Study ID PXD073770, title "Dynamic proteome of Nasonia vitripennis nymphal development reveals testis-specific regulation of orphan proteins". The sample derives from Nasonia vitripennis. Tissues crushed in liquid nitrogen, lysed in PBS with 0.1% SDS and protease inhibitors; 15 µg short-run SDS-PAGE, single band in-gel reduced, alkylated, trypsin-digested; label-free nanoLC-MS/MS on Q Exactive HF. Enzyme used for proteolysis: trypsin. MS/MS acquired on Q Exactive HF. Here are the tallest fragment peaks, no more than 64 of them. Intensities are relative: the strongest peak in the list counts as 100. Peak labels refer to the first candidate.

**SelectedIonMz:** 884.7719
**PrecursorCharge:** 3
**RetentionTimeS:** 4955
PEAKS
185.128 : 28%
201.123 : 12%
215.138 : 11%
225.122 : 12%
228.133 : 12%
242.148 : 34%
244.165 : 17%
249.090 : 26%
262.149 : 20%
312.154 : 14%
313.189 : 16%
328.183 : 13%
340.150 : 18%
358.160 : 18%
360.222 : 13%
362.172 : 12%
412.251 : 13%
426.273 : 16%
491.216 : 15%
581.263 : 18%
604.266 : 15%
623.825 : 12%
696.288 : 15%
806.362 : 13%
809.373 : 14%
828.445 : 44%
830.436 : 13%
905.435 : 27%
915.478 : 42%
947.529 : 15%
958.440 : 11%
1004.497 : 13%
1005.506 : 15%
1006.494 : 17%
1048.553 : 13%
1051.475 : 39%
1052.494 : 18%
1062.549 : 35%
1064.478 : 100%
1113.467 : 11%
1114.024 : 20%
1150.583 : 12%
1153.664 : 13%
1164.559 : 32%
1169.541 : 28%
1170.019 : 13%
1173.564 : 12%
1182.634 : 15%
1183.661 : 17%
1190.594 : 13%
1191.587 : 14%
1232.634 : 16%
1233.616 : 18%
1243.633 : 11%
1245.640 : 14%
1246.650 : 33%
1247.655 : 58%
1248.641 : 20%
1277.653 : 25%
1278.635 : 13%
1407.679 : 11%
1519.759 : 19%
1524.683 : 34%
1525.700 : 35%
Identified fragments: 225.122 (y4++), 1113.467 (y10), 1524.683 (y13), 958.440 (y16++), 1064.478 (y18++), 1114.024 (y19++), 185.128 (b2), 426.273 (b4), 1169.541 (y20-NH3++)
Rank 1: LAIQVPDVYEPWKEFSDADNSTK (0.90)
Mods: none
Elemental formula: C120H178N28O40
Calculated mass: 2651.2755 Da
Backbone bonds with an ion: 7 of 22
From protein: Presequence protease, mitochondrial (100120144, A0A7M7G4T9)
Neutral mass: 2651.294 Da
Order taken from the database: L1-A2, I3-Q4, P6-D7, V8-E10, P11-K13, E14-D19, N20-K23
Another precursor seems to contribute: ADKDTFQVVLDVQQFSPEEINVK (3+), giving 360.222 (y3), 806.362 (b7), 828.445 (y7), 905.435 (b8), 915.478 (y8), 1004.497 (b9), 1062.549 (y9)